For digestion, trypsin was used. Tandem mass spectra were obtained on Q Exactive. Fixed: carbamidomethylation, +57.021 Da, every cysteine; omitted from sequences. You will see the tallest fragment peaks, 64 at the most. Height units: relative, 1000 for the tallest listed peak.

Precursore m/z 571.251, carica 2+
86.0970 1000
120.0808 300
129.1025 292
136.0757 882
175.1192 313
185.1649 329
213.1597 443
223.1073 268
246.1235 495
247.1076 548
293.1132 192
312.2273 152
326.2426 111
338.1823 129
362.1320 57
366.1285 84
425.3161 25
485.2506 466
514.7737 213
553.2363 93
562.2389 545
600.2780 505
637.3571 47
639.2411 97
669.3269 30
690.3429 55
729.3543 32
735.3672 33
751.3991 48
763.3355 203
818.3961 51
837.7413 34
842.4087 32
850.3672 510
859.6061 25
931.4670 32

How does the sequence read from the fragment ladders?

A neutral mass of 1140.487 Da follows from the precursor at m/z 571.251 with charge 2+.

Start at 19.018 (water plus a proton) and follow the y series from the C-terminus:
y1 175.1192: +156.1014 = R
y2 338.1823: +163.0631 = Y
y3 485.2506: +147.0683 = F
y4 600.2780: +115.0274 = D
y5 763.3355: +163.0575 = Y
y6 850.3672: +87.0317 = S
Delta mass, final y ion to intact peptide (MH+): 291.13 = perhaps Q + Y (order unknown)

Partial sequence: <291.13>SYDFYR.

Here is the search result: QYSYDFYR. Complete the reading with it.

291.13 Da is QY, whose residues add up to 291.122.
The whole peptide comes to 1140.488 Da, against 1140.487 measured.

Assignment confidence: very strong
Interpreted peaks:
175.12 → y1
338.18 → y2
485.25 → y3
600.28 → y4
763.34 → y5
850.37 → y6
362.13 → b3-NH3
639.24 → b5-H2O
366.13 → int SYD
120.08 → imm F
136.08 → imm Y